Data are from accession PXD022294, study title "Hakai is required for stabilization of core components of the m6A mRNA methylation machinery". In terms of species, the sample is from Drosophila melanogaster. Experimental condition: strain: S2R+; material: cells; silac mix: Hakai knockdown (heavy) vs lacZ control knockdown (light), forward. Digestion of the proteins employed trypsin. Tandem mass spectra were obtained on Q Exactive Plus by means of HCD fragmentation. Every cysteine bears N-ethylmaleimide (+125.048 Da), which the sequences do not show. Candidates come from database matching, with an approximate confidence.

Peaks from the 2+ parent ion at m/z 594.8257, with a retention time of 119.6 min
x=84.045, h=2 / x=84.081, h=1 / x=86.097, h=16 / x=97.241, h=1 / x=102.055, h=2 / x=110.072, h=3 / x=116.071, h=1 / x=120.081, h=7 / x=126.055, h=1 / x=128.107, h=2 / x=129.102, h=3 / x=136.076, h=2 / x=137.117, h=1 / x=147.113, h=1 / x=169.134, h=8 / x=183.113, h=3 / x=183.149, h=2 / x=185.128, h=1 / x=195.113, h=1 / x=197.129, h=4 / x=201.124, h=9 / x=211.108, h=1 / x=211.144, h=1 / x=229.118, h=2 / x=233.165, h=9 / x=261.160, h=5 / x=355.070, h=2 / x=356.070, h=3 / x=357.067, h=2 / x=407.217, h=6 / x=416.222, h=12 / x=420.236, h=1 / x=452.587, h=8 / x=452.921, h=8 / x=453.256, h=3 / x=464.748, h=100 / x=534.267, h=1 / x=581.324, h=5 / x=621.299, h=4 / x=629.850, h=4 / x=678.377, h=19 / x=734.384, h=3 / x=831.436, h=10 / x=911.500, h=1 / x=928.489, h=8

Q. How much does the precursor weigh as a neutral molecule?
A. Multiplying (m/z − 1.00728) by 2 gives a neutral mass of 1187.637 Da.

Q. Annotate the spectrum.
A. y_1 +P (116.071), y_4 +FRD (534.267), y_5 +S (621.299), y_6 +I (734.384), y_7 +P (831.436), y_7²⁺ (416.222), y_8 +P (928.489), y_8²⁺ (464.748), b_2 +LF (261.160), y_7-H2O²⁺ (407.217), a_2 (233.165), int. IS-H2O (183.113), int. PI-CO (183.149), int. PP (195.113), int. IS (201.124), int. PI (211.144), imm L/I (86.097), imm F (120.081)

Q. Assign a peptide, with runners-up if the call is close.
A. LFPPISFRDP
Confidence in the match: 99%

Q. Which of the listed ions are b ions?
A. b2.